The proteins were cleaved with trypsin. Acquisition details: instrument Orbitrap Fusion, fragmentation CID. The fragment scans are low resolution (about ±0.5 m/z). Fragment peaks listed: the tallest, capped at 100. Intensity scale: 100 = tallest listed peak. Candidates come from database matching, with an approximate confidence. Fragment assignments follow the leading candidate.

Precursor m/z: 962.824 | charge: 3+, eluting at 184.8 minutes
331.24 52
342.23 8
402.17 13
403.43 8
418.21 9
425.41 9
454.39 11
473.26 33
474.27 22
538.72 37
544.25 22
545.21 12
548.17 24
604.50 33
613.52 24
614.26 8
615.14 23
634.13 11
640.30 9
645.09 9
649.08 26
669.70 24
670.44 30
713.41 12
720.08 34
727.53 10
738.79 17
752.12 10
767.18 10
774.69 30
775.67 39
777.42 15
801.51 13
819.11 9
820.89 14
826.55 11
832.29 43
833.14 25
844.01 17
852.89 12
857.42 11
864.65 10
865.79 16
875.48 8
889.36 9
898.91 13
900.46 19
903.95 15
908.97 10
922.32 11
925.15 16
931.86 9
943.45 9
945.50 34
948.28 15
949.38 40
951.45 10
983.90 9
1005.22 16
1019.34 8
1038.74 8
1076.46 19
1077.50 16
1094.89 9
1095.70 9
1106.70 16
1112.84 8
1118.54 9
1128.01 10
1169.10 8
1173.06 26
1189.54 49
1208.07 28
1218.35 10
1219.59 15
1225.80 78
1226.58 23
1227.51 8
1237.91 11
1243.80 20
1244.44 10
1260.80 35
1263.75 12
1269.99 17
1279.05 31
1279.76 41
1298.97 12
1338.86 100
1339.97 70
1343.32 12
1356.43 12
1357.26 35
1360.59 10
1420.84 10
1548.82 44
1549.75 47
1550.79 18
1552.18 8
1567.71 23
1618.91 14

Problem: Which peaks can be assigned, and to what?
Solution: 331.24 y3 +GVR, 473.26 y5 +AA, 801.51 y8 +WAA, 1106.70 y11 +MSS, 1548.82 y15, 774.69 y15²⁺, 931.86 y18²⁺ +SLL, 1112.84 b8, 1225.80 b9 +L, 1338.86 b10 +L, 826.55 b13²⁺ +PDT, 1279.05 b22²⁺, 767.18 b12-H2O²⁺, 1339.97 b10 M+1, 1549.75 y15 M+1

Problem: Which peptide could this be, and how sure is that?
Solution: (tmt)-FDFLTATSLLPDTEMSSWAAAAGVR
Posterior probability: 0.99